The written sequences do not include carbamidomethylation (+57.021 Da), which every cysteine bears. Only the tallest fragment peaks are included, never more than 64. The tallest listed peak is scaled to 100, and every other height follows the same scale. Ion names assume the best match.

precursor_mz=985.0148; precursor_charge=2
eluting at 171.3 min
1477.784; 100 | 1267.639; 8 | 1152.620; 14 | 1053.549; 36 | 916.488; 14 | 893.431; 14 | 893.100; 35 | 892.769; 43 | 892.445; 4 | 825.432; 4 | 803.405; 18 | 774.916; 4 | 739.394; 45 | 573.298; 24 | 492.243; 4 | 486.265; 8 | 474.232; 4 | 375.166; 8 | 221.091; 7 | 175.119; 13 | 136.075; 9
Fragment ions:
m/z 175.12: y1 +R
m/z 486.27: y4 +PVD
m/z 573.30: y5 +S
m/z 803.41: y7 +MV
m/z 1152.62: y10 +VHL
m/z 1267.64: y11 +D
m/z 1477.78: y13 +PI
m/z 739.39: y13++
m/z 774.92: y14++ +A
m/z 825.43: y15++ +T
m/z 221.09: b2 +YG
m/z 492.24: b5 +VTA
m/z 916.49: b9
m/z 1053.55: b10 +H
m/z 474.23: b5-H2O
m/z 136.08: Y immonium
Peptide matches:
#1 YGVTAPIDVHLMVSPVDR (firm, 99%)
Modified residues: none | Formula: C88H141N23O26S | Monoisotopic mass: 1968.0139 Da | Intensity explained: 75% | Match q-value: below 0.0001 | Source protein: Ribulose-phosphate 3-epimerase (rpe, Q88QS3) | Position in protein: 59-76 | Species: Pseudomonas putida | Residues the ladder does not order: Y1-G2, P6-I7, M12-V13, P15-D17

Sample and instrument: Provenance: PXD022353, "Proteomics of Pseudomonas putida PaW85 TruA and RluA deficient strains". The sample derives from Pseudomonas putida KT2440. Conditions of this sample: strain: PaW85 (KT2440 isogenic); material: whole cells; genotype: wild type; medium: M9 glucose + casamino acids; time: mid-log phase. Digestion of the proteins employed trypsin. Analysis was carried out on LTQ Orbitrap XL.